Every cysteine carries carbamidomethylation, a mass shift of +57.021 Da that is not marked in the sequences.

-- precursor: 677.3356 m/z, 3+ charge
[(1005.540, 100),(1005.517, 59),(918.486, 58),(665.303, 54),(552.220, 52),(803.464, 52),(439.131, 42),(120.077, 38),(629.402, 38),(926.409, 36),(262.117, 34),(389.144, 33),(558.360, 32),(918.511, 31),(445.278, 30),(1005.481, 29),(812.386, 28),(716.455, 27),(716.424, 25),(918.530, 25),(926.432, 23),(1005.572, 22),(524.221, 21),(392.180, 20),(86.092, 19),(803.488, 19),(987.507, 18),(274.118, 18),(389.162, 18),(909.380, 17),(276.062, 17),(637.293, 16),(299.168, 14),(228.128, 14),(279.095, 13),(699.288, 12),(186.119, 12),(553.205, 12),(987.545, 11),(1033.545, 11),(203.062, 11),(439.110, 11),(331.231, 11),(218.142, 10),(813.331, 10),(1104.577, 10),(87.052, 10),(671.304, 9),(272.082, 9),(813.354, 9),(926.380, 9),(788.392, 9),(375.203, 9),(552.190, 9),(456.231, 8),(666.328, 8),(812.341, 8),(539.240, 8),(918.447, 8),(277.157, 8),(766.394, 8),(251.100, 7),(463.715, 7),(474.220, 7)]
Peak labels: 331.231 (y3 +LAK), 445.278 (y4 +N), 558.360 (y5 +L), 629.402 (y6 +A), 716.424 (y7 +S), 803.464 (y8 +S), 918.486 (y9 +D), 1005.517 (y10 +S), 1104.577 (y11 +V), 274.118 (b2 +IC), 389.144 (b3 +D), 552.220 (b4 +Y), 665.303 (b5 +L), 926.409 (b7 +FN), 987.507 (y10-H2O), 909.380 (b7-NH3), 299.168 (internal-ALN), 375.203 (internal-LFN), 392.180 (internal-DYL)
Candidate peptides:
1. ICDYLFNVSDSSALNLAK (near certain, 99%)
Calculated mass: 2028.9826 Da
Mass error: +1.1 ppm
Share of listed intensity explained: 43%
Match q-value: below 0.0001
Protein's organism: Homo sapiens
Measured neutral mass: 2028.985 Da
Order not shown by the fragments: I1-C2, F6-N7, L16-K18

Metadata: Sample origin: Homo sapiens. The sample was digested using trypsin. The instrument used was TripleTOF 5600.